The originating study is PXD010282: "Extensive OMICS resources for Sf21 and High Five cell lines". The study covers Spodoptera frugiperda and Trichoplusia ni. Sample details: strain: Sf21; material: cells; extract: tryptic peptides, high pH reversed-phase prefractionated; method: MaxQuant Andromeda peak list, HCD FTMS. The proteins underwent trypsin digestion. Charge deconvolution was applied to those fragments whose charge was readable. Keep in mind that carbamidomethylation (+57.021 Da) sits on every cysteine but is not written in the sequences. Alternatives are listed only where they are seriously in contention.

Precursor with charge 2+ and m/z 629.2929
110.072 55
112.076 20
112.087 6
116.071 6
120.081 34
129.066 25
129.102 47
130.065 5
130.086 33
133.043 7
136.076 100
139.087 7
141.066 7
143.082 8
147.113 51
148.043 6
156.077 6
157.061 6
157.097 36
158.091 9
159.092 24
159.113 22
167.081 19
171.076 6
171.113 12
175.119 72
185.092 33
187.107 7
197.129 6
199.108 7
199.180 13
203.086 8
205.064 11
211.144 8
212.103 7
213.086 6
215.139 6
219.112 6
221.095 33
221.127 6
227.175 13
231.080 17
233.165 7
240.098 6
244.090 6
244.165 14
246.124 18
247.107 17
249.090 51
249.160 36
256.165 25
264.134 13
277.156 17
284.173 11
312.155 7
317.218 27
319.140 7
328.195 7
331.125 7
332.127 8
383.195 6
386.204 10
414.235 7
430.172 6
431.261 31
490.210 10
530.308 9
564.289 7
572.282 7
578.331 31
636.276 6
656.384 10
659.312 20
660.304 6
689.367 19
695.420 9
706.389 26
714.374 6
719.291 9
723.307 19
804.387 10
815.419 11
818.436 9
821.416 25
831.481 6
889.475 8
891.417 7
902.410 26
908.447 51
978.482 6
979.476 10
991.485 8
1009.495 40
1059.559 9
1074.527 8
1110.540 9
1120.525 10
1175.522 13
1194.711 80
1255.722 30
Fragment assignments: 147.113 (y1), 249.090 (b2), 908.447 (y8), 129.102 (y1-H2O), 1009.495 (y9), 120.081 (immonium F), 221.095 (a2), 185.092 (b2-CH4SO), 130.086 (y1-NH3), 578.331 (y5), 431.261 (y4), 317.218 (y3), 706.389 (y6), 821.416 (y7), 689.367 (y6-NH3), 231.080 (b2-H2O), 804.387 (y7-NH3), 1110.540 (y10), 991.485 (y9-H2O), 332.127 (b3-H2O), 414.235 (y4-NH3), 319.140 (internal FNG), 331.125 (internal SDQ), 891.417 (y8-NH3)
Leading candidate: M(ox)TTSDQFNGLK (prob. 99%)
Formula: C52H84N14O20S
Monoisotopic mass: 1256.5707 Da
Error: +0.4 ppm
Share of listed intensity explained: 35%
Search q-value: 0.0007
Order not fixed by the main ion series: G9-L10